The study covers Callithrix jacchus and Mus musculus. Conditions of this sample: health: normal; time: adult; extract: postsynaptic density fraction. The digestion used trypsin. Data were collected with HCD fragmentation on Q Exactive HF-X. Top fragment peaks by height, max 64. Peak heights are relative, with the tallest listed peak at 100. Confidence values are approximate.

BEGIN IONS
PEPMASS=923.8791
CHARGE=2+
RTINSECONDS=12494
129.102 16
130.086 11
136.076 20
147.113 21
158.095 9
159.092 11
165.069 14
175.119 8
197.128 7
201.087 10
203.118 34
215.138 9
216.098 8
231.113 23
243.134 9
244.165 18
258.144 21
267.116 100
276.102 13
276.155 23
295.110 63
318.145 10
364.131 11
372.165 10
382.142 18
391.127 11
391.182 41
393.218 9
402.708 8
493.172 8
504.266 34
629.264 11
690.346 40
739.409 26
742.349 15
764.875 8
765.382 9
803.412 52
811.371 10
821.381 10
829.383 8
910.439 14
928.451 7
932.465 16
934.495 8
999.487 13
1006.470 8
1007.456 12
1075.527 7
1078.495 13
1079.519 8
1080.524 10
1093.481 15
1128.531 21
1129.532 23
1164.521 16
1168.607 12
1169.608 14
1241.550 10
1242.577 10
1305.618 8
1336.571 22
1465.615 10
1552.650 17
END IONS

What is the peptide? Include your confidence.
#1 M(ox)FSEGDAC(cm)ELWIDEK | confident

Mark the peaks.
129.10 -> y1-18, 130.09 -> y1-17, 147.11 -> y1, 159.09 -> immonium W, 215.14 -> EL-28 internal, 231.11 -> b2-64, 243.13 -> EL internal, 258.14 -> y2-18, 267.12 -> a2, 276.16 -> y2, 295.11 -> b2, 318.15 -> b3-64, 364.13 -> b3-18, 382.14 -> b3, 391.18 -> y3, 493.17 -> b4-18, 504.27 -> y4, 690.35 -> y5, 932.47 -> y7, 1093.48 -> y8, 1164.52 -> y9, 1336.57 -> y11, 1465.62 -> y12, 1552.65 -> y13
Likely also present: AYHEQLSVAEITNAC(cm)FEPANQM(ox)VK (3+), giving 372.17 -> b3, 393.22 -> y3, 629.26 -> b5, 742.35 -> b6, 803.41 -> y7, 829.38 -> b7, 928.45 -> b8, 999.49 -> b9, 1079.52 -> y9, 1128.53 -> b10